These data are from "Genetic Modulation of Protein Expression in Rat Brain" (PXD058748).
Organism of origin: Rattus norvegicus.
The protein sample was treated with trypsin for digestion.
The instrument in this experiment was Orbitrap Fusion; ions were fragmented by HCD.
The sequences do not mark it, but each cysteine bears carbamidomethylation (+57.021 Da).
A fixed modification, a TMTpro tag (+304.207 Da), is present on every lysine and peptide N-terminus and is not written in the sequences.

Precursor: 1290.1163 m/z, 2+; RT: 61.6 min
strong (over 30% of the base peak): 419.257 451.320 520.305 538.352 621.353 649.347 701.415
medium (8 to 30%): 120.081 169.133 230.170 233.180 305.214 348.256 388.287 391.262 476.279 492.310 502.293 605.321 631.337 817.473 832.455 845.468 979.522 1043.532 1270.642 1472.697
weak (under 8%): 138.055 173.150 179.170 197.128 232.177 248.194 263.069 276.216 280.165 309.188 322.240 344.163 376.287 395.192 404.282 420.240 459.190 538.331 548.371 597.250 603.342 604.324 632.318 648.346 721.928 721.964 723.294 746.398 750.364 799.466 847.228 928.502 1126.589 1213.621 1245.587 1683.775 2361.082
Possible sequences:
- NTEPVM[Oxidation]DSDGSFFMYSK, firm
Formula: C101[13C]14H173N21[15N]4O37S2
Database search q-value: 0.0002
Neutral mass: 2578.218 Da
Order taken from the database: M6-D7, S8-D9
Interpreted peaks:
120.08 Imm-F
169.13 int PV-CO
197.13 int PV
263.07 int M[Oxidation]D
305.21 tag ion
344.16 int PVM[Oxidation]
391.26 a1
419.26 b1
451.32 y1
459.19 int PVM[Oxidation]D
492.31 a2
502.29 b2-H2O
520.31 b2
538.35 y2
621.35 a3
631.34 b3-H2O
632.32 b3-NH3
649.35 b3
701.42 y3
746.40 b4
817.47 a5
832.46 y4
845.47 b5
928.50 b6-CH4SO
979.52 y5
1043.53 b7-CH4SO
1126.59 y6
1213.62 y7
1245.59 b9-CH4SO
1270.64 y8
1472.70 y10
1683.78 b13-CH4SO